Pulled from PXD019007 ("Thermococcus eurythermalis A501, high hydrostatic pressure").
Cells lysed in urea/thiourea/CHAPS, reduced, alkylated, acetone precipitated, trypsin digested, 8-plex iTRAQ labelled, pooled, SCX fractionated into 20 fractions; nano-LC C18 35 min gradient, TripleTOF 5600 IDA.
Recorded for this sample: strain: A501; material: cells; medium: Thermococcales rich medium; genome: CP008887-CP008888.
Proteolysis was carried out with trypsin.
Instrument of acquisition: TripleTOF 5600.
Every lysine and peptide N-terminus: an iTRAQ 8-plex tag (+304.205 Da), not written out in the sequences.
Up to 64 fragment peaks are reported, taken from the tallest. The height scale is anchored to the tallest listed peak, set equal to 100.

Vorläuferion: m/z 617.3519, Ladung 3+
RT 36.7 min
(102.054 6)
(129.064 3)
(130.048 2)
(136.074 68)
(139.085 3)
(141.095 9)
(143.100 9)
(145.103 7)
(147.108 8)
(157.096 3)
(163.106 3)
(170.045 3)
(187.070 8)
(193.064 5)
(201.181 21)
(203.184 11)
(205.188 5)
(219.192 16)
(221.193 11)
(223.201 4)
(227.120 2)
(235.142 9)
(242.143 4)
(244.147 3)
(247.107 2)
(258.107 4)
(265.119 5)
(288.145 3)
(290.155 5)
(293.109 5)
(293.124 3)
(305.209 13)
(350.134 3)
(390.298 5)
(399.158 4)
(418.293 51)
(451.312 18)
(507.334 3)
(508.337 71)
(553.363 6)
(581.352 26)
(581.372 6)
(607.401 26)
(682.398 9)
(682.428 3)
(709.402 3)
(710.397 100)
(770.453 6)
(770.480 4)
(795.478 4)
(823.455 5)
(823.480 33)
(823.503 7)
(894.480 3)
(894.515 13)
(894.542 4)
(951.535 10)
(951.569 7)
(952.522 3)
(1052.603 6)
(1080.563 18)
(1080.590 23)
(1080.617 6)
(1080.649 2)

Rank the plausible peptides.
LYEIAGEYVGK
ID confidence: near certain

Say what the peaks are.
102.054 [imm(E)]; 129.064 [int AG]; 136.074 [imm(Y)]; 157.096 [int VG]; 187.070 [int GE]; 258.107 [int AGE]; 293.109 [int YE]; 305.209 [tag ion]; 350.134 [int GEY]; 390.298 [a1]; 418.293 [b1]; 451.312 [y1]; 508.337 [y2]; 553.363 [a2]; 581.352 [b2]; 607.401 [y3]; 682.398 [a3]; 710.397 [b3]; 770.453 [y4]; 795.478 [a4]; 823.480 [b4]; 894.515 [b5]; 951.535 [b6]; 1080.590 [b7]